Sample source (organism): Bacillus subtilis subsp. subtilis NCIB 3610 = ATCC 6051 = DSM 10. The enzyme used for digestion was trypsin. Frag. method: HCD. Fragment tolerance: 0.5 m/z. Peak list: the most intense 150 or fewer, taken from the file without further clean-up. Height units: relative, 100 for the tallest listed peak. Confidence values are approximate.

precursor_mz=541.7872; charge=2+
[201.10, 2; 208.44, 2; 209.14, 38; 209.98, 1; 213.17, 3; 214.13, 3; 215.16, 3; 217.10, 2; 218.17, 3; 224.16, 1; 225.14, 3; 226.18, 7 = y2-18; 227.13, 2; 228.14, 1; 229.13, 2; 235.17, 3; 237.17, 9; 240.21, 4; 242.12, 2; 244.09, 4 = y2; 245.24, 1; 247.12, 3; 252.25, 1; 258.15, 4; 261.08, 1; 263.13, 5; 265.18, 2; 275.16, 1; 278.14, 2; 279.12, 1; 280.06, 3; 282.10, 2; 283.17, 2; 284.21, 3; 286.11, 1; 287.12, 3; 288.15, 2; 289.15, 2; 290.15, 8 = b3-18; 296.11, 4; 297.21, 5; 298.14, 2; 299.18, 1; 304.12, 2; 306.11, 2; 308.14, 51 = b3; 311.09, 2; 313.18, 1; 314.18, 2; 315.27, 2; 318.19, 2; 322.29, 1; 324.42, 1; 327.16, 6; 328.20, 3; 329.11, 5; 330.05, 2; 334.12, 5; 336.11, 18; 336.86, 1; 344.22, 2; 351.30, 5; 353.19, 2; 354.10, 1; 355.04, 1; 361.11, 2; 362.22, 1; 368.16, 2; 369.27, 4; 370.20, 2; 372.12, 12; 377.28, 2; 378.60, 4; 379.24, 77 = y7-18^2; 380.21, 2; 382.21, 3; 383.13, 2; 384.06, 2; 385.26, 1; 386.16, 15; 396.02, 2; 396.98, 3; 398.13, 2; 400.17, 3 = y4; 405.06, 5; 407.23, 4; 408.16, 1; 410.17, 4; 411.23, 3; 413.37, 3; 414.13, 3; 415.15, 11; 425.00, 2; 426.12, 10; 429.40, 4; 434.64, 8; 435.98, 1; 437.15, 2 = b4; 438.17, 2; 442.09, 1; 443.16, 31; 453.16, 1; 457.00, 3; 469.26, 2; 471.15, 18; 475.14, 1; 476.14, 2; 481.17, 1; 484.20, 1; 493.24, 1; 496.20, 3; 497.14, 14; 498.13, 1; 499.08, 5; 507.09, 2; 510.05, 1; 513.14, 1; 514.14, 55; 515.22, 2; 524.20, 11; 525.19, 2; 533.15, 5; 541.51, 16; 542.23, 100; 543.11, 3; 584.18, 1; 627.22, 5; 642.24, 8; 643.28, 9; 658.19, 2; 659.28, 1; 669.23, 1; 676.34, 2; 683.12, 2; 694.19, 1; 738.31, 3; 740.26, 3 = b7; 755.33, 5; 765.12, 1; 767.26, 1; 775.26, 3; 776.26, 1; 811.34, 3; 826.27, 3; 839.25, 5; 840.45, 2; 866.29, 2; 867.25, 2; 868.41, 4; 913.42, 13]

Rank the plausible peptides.
GLHEM(+15.99)VGVKP
Probability correct: 0.95